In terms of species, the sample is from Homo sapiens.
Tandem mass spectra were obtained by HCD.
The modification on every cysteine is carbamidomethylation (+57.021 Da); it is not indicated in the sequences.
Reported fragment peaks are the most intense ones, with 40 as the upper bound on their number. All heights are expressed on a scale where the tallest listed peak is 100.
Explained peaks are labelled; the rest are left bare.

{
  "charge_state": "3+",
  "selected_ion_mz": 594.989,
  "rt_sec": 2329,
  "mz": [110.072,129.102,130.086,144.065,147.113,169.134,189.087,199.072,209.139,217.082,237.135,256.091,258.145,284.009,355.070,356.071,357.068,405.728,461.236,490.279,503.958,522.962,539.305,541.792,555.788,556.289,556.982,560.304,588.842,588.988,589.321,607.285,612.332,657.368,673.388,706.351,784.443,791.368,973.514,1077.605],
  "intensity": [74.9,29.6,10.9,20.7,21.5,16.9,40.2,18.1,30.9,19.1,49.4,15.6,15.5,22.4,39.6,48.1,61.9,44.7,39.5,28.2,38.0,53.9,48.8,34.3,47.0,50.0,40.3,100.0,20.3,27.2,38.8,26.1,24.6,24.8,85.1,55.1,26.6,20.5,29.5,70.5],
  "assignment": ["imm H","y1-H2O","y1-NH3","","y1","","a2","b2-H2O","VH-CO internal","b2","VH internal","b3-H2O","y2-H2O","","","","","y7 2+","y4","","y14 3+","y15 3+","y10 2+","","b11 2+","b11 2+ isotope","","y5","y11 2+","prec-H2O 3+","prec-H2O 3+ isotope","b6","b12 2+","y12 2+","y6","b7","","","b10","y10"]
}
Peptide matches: {"DTGPVHVPLGHIVANEK": "very high, 99%"}
Mods: none; Formula: C79H127N23O24; Monoisotopic mass: 1781.9424 Da; Matched intensity: 76%; Cleavages seen: 10 of 16; From protein: Fanconi anemia core complex-associated protein 24 (FAAP24, Q9BTP7)